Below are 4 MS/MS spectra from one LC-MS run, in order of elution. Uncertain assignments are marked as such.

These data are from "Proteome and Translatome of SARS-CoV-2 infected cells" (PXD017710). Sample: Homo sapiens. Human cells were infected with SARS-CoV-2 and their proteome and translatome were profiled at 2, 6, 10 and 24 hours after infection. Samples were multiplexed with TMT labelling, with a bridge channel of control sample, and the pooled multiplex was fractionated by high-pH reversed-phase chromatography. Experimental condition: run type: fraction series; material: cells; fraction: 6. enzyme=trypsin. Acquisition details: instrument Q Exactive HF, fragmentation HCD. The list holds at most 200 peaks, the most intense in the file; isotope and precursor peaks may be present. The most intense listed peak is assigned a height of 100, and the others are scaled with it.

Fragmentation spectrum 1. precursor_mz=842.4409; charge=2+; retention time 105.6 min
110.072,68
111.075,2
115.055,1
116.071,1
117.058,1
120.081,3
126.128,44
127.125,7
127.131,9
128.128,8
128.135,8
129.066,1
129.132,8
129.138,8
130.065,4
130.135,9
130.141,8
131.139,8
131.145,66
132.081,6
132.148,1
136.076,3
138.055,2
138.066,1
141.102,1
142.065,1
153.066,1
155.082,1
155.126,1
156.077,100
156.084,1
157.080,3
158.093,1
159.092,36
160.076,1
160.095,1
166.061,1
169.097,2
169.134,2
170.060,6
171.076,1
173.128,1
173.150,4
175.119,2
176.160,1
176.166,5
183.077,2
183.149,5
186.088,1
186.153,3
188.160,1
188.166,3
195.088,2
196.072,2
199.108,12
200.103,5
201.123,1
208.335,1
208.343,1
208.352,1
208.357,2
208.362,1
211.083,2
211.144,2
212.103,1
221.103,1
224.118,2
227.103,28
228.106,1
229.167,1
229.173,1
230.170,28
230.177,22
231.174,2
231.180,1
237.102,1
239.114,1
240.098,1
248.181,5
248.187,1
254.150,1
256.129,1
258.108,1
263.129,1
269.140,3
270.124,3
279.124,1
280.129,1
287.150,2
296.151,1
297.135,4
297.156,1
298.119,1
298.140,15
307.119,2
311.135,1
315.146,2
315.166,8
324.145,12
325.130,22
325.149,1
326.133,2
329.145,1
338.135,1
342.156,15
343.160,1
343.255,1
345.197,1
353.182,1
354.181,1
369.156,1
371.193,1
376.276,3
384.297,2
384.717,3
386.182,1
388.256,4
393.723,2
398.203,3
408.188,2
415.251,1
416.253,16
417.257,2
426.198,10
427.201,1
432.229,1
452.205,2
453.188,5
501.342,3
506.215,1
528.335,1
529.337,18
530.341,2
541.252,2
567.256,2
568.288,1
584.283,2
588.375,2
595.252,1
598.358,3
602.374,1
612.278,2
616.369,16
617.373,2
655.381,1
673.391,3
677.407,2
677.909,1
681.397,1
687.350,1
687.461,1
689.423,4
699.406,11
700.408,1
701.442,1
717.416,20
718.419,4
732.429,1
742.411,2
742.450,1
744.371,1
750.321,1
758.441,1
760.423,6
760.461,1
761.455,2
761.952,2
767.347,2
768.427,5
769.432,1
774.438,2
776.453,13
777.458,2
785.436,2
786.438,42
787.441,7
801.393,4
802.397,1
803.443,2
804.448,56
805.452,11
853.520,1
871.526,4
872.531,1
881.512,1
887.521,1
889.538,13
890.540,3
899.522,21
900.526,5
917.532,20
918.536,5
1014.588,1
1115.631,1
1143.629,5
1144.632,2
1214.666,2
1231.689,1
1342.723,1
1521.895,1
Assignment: (tmt)-WLSTSIPEAQWH
Probability correct: 99%
Molecular formula: C76[13C]4H115N18[15N]O21
Cleavages seen: 11 of 11
Stretches of unproven order: none
Labelled peaks:
  156.077 y1
  342.156 y2
  541.252 y4
  767.347 y6
  416.253 b1
  529.337 b2
  616.369 b3
  717.416 b4
  804.448 b5
  917.532 b6
  1014.588 b7
  1143.629 b8
  1214.666 b9
  1342.723 b10
  138.066 y1-H2O
  324.145 y2-H2O
  452.205 y3-H2O
  453.188 y3-NH3
  750.321 y6-NH3
  598.358 b3-H2O
  699.406 b4-H2O
  786.438 b5-H2O
  899.522 b6-H2O
  388.256 a1
  501.342 a2
  588.375 a3
  689.423 a4
  776.453 a5
  889.538 a6
  1115.631 a8
  173.128 int(LS-CO)
  183.149 int(IP-CO)
  199.108 int(PE-CO)
  200.103 int(AQ)
  201.123 int(LS)
  211.144 int(IP)
  227.103 int(PE)
  280.129 int(PEA-H2O)
  287.150 int(QW-CO)
  298.140 int(PEA)
  311.135 int(EAQ-H2O)
  315.146 int(QW)
  329.145 int(EAQ)
  386.182 int(AQW)
  426.198 int(PEAQ)
  612.278 int(PEAQW)
  110.072 immonium H
  159.092 immonium W
  230.170 intact tag
  126.128 reporter ion
  127.125 reporter ion
  127.131 reporter ion
  128.128 reporter ion
  128.135 reporter ion
  129.132 reporter ion
  129.138 reporter ion
  130.135 reporter ion
  130.141 reporter ion
  131.139 reporter ion
  131.145 reporter ion
  111.075 immonium H M+1
  132.148 reporter ion M+1
  157.080 y1 M+1
  160.095 immonium W M+1
  228.106 int(PE) M+1
  231.174 intact tag M+1
  325.149 y2-H2O M+1
  343.160 y2 M+1
  417.257 b1 M+1
  427.201 int(PEAQ) M+1
  530.341 b2 M+1
  617.373 b3 M+1
  700.408 b4-H2O M+1
  718.419 b4 M+1
  777.458 a5 M+1
  787.441 b5-H2O M+1
  805.452 b5 M+1
  890.540 a6 M+1
  900.526 b6-H2O M+1
  918.536 b6 M+1
  1144.632 b8 M+1

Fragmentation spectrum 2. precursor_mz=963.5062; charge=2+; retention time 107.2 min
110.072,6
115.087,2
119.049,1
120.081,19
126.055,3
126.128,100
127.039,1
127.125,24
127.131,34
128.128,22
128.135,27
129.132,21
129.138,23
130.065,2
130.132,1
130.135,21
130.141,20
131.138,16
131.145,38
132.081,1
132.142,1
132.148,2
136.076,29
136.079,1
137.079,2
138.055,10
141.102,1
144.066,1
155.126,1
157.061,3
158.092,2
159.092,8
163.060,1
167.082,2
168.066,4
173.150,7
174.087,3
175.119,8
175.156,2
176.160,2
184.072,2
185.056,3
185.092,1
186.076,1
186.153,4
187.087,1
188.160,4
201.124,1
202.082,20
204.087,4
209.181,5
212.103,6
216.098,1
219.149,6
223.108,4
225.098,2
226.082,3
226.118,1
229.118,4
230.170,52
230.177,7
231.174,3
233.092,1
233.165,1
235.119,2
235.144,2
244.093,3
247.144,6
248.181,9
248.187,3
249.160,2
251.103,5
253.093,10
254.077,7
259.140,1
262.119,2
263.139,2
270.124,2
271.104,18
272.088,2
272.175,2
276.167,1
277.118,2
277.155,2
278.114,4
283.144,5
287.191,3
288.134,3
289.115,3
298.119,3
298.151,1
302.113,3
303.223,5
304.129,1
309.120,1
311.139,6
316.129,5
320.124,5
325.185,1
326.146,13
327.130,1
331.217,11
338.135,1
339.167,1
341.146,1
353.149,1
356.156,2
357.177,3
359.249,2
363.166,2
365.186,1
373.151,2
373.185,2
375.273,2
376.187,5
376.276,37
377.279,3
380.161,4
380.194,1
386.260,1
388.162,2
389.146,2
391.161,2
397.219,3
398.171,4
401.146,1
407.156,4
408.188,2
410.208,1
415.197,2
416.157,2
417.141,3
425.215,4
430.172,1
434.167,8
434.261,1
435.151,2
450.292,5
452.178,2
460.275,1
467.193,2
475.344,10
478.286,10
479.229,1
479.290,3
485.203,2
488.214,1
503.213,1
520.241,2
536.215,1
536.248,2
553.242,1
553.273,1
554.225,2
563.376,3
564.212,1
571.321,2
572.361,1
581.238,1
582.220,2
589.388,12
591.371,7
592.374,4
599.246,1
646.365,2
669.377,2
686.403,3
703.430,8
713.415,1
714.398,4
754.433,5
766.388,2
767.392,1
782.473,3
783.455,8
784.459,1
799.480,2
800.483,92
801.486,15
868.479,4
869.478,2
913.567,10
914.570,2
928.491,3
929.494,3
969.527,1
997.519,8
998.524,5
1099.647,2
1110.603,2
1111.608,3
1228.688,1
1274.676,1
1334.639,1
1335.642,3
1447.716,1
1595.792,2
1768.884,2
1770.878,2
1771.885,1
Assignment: (tmt)-TFLYNELYVYNTR picked at isotope +1
Probability correct: 85%
Molecular formula: C88[13C]4H134N19[15N]O25
Cleavages seen: 10 of 12
Stretches of unproven order: Y8-V9, Y10-N11
Labelled peaks:
  175.119 y1
  276.167 y2
  553.273 y4
  928.491 y7
  1334.639 y10
  1447.716 y11
  331.217 b1
  478.286 b2
  591.371 b3
  754.433 b4
  868.479 b5
  997.519 b6
  1110.603 b7
  158.092 y1-NH3
  259.140 y2-NH3
  373.185 y3-NH3
  536.248 y4-NH3
  460.275 b2-H2O
  303.223 a1
  450.292 a2
  563.376 a3
  969.527 a6
  120.081 immonium F
  136.076 immonium Y
  230.170 intact tag
  126.128 reporter ion
  127.125 reporter ion
  127.131 reporter ion
  128.128 reporter ion
  128.135 reporter ion
  129.132 reporter ion
  129.138 reporter ion
  130.132 reporter ion
  130.135 reporter ion
  130.141 reporter ion
  131.138 reporter ion
  131.145 reporter ion
  132.142 reporter ion M+1
  132.148 reporter ion M+1
  137.079 immonium Y M+1
  231.174 intact tag M+1
  479.290 b2 M+1
  592.374 b3 M+1
  869.478 b5 M+1
  929.494 y7 M+1
  998.524 b6 M+1
  1111.608 b7 M+1
  1335.642 y10 M+1

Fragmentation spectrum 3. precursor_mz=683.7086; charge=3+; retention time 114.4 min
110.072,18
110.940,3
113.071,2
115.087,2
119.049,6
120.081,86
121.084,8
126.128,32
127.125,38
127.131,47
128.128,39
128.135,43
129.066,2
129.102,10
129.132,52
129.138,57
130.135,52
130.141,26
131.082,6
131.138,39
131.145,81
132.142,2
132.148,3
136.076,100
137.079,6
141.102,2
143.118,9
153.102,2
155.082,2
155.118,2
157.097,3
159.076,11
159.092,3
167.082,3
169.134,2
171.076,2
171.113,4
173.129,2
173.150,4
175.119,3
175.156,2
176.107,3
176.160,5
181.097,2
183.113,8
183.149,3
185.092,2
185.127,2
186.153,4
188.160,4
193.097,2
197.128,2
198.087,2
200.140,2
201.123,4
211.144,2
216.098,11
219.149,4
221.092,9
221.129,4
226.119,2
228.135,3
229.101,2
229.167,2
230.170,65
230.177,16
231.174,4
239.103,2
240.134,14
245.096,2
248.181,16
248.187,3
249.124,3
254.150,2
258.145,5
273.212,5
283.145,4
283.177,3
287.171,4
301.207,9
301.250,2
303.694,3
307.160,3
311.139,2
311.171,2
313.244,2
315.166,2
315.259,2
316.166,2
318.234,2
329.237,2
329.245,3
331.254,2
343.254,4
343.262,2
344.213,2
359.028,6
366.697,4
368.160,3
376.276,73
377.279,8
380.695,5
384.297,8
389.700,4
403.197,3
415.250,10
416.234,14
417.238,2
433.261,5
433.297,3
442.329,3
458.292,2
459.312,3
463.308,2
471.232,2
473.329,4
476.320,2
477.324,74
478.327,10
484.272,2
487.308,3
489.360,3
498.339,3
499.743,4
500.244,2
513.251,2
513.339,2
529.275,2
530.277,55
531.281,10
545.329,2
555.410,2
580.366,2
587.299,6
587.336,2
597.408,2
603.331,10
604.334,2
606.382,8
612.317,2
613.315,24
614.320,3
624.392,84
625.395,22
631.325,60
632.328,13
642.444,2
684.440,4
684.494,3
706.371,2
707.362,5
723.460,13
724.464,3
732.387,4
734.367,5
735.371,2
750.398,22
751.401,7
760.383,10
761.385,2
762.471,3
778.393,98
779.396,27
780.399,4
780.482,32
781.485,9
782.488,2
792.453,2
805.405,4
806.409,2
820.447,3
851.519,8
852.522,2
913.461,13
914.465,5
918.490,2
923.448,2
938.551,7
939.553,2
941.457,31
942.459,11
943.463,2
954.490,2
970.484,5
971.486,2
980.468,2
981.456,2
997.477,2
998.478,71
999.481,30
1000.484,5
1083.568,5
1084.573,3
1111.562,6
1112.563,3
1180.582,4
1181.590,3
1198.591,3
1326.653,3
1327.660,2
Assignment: (tmt)-AN(deam)NTFYGLSAGVFTK(tmt)
Probability correct: 65%
Could also be: (tmt)-ANN(deam)TFYGLSAGVFTK(tmt) 35%
The fragments leave the site open.
Labelled peaks (best match):
  376.276 y1
  477.324 y2
  624.392 y3
  723.460 y4
  780.482 y5
  851.519 y6
  938.551 y7
  301.207 b1
  416.234 b2
  530.277 b3
  631.325 b4
  778.393 b5
  941.457 b6
  998.478 b7
  1111.562 b8
  1198.591 b9
  1326.653 b11
  459.312 y2-H2O
  606.382 y3-H2O
  303.694 y3-H2O 2+
  762.471 y5-H2O
  513.251 b3-NH3
  613.315 b4-H2O
  760.383 b5-H2O
  923.448 b6-H2O
  980.468 b7-H2O
  981.456 b7-NH3
  1180.582 b9-H2O
  273.212 a1
  603.331 a4
  750.398 a5
  913.461 a6
  970.484 a7
  1083.568 a8
  129.066 int(AG)
  129.102 int(GV-CO)
  131.082 int(SA-CO)
  143.118 int(GL-CO)
  157.097 int(GV)
  159.076 int(SA)
  171.113 int(GL)
  173.129 int(LS-CO)
  183.113 int(LS-H2O)
  193.097 int(YG-CO)
  198.087 int(NT-H2O)
  201.123 int(LS)
  216.098 int(NT)
  221.092 int(YG)
  221.129 int(TF-CO)
  228.135 int(AGV)
  240.134 int(GLS-H2O)
  249.124 int(TF)
  258.145 int(GLS)
  283.145 int(FY-CO)
  311.139 int(FY)
  315.166 int(SAGV)
  368.160 int(FYG)
  120.081 immonium F
  136.076 immonium Y
  230.170 intact tag
  126.128 reporter ion
  127.125 reporter ion
  127.131 reporter ion
  128.128 reporter ion
  128.135 reporter ion
  129.132 reporter ion
  129.138 reporter ion
  130.135 reporter ion
  130.141 reporter ion
  131.138 reporter ion
  131.145 reporter ion
  121.084 immonium F M+1
  132.142 reporter ion M+1
  132.148 reporter ion M+1
  137.079 immonium Y M+1
  231.174 intact tag M+1
  377.279 y1 M+1
  417.238 b2 M+1
  478.327 y2 M+1
  531.281 b3 M+1
  604.334 a4 M+1
  614.320 b4-H2O M+1
  625.395 y3 M+1
  632.328 b4 M+1
  724.464 y4 M+1
  751.401 a5 M+1
  761.385 b5-H2O M+1
  779.396 b5 M+1
  780.399 b5 M+2
  781.485 y5 M+1
  782.488 y5 M+2
  852.522 y6 M+1
  914.465 a6 M+1
  939.553 y7 M+1
  942.459 b6 M+1
  943.463 b6 M+2
  971.486 a7 M+1
  999.481 b7 M+1
  1000.484 b7 M+2
  1084.573 a8 M+1
  1112.563 b8 M+1
  1181.590 b9-H2O M+1
  1327.660 b11 M+1

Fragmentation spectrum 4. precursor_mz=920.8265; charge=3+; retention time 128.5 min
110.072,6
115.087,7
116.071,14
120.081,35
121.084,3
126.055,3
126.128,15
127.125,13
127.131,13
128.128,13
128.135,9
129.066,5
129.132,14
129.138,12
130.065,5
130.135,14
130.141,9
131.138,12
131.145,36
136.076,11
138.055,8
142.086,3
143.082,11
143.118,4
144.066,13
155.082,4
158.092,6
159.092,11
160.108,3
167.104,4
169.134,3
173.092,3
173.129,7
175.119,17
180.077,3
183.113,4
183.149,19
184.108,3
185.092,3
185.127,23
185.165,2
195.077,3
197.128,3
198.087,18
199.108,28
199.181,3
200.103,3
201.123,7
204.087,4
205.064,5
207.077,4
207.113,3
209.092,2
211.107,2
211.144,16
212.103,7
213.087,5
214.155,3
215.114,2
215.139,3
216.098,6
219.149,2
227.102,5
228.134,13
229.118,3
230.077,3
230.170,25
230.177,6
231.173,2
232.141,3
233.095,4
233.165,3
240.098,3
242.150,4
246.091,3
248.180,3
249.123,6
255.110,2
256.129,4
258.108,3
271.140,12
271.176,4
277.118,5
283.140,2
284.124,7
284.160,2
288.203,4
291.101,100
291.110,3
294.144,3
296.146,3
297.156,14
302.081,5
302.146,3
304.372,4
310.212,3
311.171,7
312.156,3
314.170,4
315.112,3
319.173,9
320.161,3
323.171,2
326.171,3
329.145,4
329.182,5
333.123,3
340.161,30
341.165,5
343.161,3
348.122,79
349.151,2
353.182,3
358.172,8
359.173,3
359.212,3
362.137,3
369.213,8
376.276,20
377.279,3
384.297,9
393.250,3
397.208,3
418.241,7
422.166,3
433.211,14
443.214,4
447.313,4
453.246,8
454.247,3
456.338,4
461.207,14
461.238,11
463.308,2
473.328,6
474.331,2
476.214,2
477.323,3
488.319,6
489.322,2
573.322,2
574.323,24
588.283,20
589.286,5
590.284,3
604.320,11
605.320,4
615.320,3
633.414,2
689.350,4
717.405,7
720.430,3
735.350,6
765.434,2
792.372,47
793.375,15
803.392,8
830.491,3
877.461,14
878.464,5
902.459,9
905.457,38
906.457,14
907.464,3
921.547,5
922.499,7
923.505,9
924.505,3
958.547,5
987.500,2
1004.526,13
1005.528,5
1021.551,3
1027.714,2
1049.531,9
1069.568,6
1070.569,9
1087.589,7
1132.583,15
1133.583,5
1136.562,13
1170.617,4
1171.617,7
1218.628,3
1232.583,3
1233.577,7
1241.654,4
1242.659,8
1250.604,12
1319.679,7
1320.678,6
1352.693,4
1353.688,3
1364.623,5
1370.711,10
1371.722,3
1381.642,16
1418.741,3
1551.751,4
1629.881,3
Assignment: (tmt)-ENDFGLVQPLVTMEQLLWVSGR
Probability correct: 99%
Molecular formula: C122[13C]4H199N30[15N]O36S
Cleavages seen: 19 of 21
Stretches of unproven order: N2-D3, P9-L10
Labelled peaks:
  175.119 y1
  232.141 y2
  319.173 y3
  418.241 y4
  604.320 y5
  717.405 y6
  830.491 y7
  958.547 y8
  1087.589 y9
  1218.628 y10
  1319.679 y11
  1418.741 y12
  359.212 b1
  588.283 b3
  735.350 b4
  792.372 b5
  905.457 b6
  1004.526 b7
  1132.583 b8
  158.092 y1-NH3
  215.114 y2-NH3
  302.146 y3-NH3
  1070.569 y9-NH3
  987.500 b7-NH3
  877.461 a6
  310.212 int(PLV)
  362.137 int(TME)
  433.211 int(DFGL)
  461.207 int(VTME)
  120.081 immonium F
  159.092 immonium W
  230.170 intact tag
  126.128 reporter ion
  127.125 reporter ion
  127.131 reporter ion
  128.128 reporter ion
  128.135 reporter ion
  129.132 reporter ion
  129.138 reporter ion
  130.135 reporter ion
  130.141 reporter ion
  131.138 reporter ion
  131.145 reporter ion
  121.084 immonium F M+1
  231.173 intact tag M+1
  589.286 b3 M+1
  590.284 b3 M+2
  605.320 y5 M+1
  793.375 b5 M+1
  878.464 a6 M+1
  906.457 b6 M+1
  907.464 b6 M+2
  1005.528 b7 M+1
  1133.583 b8 M+1
  1320.678 y11 M+1